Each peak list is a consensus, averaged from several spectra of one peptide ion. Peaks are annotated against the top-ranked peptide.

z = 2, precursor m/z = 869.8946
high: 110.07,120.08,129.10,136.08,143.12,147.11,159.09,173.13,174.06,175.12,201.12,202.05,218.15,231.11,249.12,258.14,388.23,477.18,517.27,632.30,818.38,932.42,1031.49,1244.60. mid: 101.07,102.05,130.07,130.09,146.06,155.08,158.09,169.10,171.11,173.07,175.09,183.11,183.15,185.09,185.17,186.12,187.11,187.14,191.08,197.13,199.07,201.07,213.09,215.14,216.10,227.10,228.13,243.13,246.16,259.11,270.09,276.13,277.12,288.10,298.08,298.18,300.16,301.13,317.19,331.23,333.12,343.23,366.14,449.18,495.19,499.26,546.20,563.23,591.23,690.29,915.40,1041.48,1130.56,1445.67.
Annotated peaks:
- 102.05: a1
- 120.08: immonium F
- 158.09: y1-NH3
- 159.09: immonium W
- 175.12: y1
- 246.16: y2
- 249.12: a2
- 259.11: b2-H2O
- 277.12: b2
- 301.13: int. NW
- 317.19: y3
- 333.12: int. W[Dioxidation]N
- 366.14: int. FW[Dioxidation]
- 388.23: y4
- 477.18: b3-H2O
- 495.19: b3
- 499.26: y5-H2O
- 517.27: y5
- 591.23: b4-H2O
- 632.30: y6
- 690.29: b5-H2O
- 818.38: y7
- 915.40: y8-NH3
- 932.42: y8
- 1031.49: y9
- 1130.56: y10
- 1244.60: y11
Likeliest peptide: EFW[Dioxidation]NVVNWDEAAAR
How sure: 99%
Calculated monoisotopic mass: 1737.7747 Da | Share of listed intensity explained: 46% | Cleavages seen: 12 of 13 | Source protein: Superoxide dismutase [Mn] (sodA, P00448) | Position in protein: 188-201 | Species: Escherichia coli | Order not fixed by the main ion series: E1-F2

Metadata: The sample was taken from Escherichia coli. Fragment ions were generated by HCD.